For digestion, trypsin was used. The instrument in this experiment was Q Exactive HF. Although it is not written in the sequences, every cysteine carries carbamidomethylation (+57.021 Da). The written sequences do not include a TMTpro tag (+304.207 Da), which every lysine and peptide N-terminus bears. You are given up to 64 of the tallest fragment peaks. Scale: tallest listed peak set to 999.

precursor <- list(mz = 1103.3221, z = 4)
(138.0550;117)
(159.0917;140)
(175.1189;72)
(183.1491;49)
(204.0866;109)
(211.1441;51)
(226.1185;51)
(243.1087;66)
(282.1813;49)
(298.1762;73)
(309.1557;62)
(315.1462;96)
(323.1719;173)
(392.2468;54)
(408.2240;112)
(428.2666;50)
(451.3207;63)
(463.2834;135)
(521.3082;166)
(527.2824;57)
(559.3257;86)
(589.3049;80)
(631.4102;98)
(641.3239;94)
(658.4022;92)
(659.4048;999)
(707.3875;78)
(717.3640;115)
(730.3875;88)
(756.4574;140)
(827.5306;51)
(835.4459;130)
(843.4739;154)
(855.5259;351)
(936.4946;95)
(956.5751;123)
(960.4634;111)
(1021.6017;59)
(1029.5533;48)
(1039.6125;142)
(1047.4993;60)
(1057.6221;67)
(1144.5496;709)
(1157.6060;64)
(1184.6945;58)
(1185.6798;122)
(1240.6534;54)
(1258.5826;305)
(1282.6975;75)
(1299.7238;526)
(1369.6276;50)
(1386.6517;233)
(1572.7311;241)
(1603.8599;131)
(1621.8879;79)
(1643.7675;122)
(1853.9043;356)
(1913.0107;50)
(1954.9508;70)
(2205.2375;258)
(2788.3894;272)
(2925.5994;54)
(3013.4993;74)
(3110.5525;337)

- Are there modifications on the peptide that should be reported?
  Negative.

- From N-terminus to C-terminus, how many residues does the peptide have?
  It contains 38 residues.

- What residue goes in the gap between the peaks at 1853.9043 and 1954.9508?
  The residue mass of threonine (T) is 101.0477, which matches the gap of 101.0465.

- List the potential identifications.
  1. SAPVPVTTQNPPGAPPNVLWQTPLAWQNPSGWQNQTAR (very strong)

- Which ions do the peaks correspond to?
  y1 +R at 175.1189 | y5 at 589.3049 | y6 +Q at 717.3640 | y8 +GW at 960.4634 | y9 +S at 1047.4993 | y10 +P at 1144.5496 | y11 +N at 1258.5826 | y12 +Q at 1386.6517 | y13 +W at 1572.7311 | y14 +A at 1643.7675 | y16 +PL at 1853.9043 | y17 +T at 1954.9508 | b1 +S at 392.2468 | b2 +A at 463.2834 | b4 +PV at 659.4048 | b5 +P at 756.4574 | b6 +V at 855.5259 | b7 +T at 956.5751 | b8 +T at 1057.6221 | b9 +Q at 1185.6798 | b10 +N at 1299.7238 | b14 at 1621.8879 | y12-NH3 at 1369.6276 | b8-H2O at 1039.6125 | b10-NH3 at 1282.6975 | b17-NH3 at 1913.0107 | a4 at 631.4102 | a6 at 827.5306 | int(PL-CO) at 183.1491 | int(PL) at 211.1441 | int(PGA) at 226.1185 | int(QN) at 243.1087 | int(PLA) at 282.1813 | int(PVT) at 298.1762 | int(NPP) at 309.1557 | int(WQ) at 315.1462 | int(PPGA) at 323.1719 | int(PPNV) at 408.2240 | int(PPNVL) at 521.3082 | int(PVTTQ) at 527.2824 | int(PVTTQN) at 641.3239 | int(PPNVLW) at 707.3875 | W immonium at 159.0917

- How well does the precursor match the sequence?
  Compared with the calculated m/z (1103.3230), the error amounts to -0.8 ppm.

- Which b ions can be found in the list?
  b1, b2, b4, b5, b6, b7, b8, b9, b10 and b14.

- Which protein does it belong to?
  Melanoma-associated antigen D1 (Maged1, Q9ES73), residues 274 to 311.

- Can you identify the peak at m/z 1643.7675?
  Assignment for m/z 1643.7675: y14, i.e. the last 14 residues (AWQNPSGWQNQTAR), charge 1+.